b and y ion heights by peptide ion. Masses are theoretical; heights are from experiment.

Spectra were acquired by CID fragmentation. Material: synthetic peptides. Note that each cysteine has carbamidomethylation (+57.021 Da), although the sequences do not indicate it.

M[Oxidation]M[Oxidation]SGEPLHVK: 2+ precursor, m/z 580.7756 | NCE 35
246.181 (12) y2
295.078 (34) b2
361.713 (3) y6++
382.110 (8) b3
383.240 (24) y3
390.224 (2) y7++
433.740 (2) y8++
439.132 (4) b4
458.189 (18) b8++
496.324 (4) y4
507.723 (24) b9++
568.174 (46) b5
593.377 (96) y5
722.420 (8) y6
778.311 (13) b7
779.441 (51) y7
866.473 (100) y8
915.370 (21) b8
1013.508 (8) y9
1014.438 (28) b9

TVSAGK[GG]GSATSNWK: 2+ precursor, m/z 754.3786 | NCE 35
288.155 (2) b3
333.192 (7) y2
358.190 (2) b7++
359.193 (1) b4
447.235 (4) y3
534.267 (14) y4
546.775 (5) y9++
575.286 (15) y10++
588.286 (1) b12++
610.805 (17) y11++
635.315 (12) y5
654.321 (100) y12++
658.352 (15) b6
681.326 (5) b13++
703.855 (3) y13++
706.352 (10) y6
715.373 (4) b7
793.384 (10) y7
802.405 (3) b8
850.405 (51) y8
873.442 (5) b9
974.490 (6) b10
1061.522 (2) b11
1092.543 (6) y9
1149.565 (15) y10
1175.565 (5) b12
1220.602 (4) y11
1307.634 (10) y12
1361.644 (3) b13

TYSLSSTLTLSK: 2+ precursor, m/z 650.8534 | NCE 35
234.145 (5) y2
265.118 (23) b2
347.229 (6) y3
352.150 (7) b3
375.224 (1) y7++
448.277 (21) y4
465.234 (4) b4
518.798 (2) y10++
552.266 (5) b5
561.361 (9) y5
600.330 (5) y11++
639.298 (6) b6
662.408 (9) y6
740.346 (2) b7
749.440 (27) y7
836.472 (59) y8
853.430 (4) b8
949.556 (19) y9
954.478 (2) b9
1036.589 (100) y10
1067.562 (2) b10
1154.594 (4) b11

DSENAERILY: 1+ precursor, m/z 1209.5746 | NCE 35
564.350 (9) y4
764.430 (2) y6
802.333 (8) b7
878.473 (20) y7
915.417 (3) b8
1007.516 (2) y8
1028.501 (9) b9
1094.548 (100) y9

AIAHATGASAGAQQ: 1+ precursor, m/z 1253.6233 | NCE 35
393.224 (2) b4
464.262 (7) b5
474.231 (1) y5
561.263 (3) y6
565.309 (10) b6
622.331 (8) b7
632.300 (1) y7
689.321 (3) y8
693.368 (31) b8
780.400 (16) b9
790.369 (12) y9
851.437 (19) b10
861.406 (10) y10
908.458 (22) b11
979.496 (56) b12
998.465 (28) y11
1069.502 (23) y12
1107.554 (100) b13
1182.586 (1) y13